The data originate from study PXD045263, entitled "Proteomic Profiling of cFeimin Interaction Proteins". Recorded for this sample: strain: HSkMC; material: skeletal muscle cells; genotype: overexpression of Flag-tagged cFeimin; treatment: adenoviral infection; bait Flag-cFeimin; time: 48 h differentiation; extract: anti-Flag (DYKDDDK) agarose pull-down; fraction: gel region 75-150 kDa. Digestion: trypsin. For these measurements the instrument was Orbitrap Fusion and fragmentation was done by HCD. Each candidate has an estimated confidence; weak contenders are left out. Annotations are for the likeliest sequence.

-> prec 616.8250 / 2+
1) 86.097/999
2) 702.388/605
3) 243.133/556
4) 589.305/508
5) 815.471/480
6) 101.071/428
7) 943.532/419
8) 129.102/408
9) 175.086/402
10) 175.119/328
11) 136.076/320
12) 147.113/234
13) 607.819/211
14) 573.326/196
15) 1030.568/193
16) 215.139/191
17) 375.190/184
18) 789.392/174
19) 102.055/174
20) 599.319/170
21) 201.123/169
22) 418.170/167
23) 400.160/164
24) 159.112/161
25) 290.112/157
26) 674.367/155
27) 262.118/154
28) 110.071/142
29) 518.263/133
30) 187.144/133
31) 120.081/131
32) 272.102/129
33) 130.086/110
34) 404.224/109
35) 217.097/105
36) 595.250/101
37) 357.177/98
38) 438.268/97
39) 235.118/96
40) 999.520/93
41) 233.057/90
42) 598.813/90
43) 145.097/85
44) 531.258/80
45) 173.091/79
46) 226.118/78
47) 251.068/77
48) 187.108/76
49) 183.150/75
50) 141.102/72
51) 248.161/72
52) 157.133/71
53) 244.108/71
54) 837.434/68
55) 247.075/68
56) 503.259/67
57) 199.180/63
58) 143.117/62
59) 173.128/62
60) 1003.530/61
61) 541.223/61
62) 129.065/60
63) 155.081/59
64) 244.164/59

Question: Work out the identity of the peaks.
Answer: 86.097 -> Imm-L/I, 101.071 -> Imm-Q, 175.086 -> a1, 175.119 -> y1, 262.118 -> a2, 272.102 -> b2-H2O, 290.112 -> b2, 400.160 -> b3-H2O, 404.224 -> y4, 418.170 -> b3, 503.259 -> a4, 518.263 -> y5, 531.258 -> b4, 589.305 -> y6, 607.819 -> precursor-H2O++, 702.388 -> y7, 815.471 -> y8, 943.532 -> y9, 1030.568 -> y10

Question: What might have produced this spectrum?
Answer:
#1 W[Oxidation]SQLLANSAAR: probable, 90%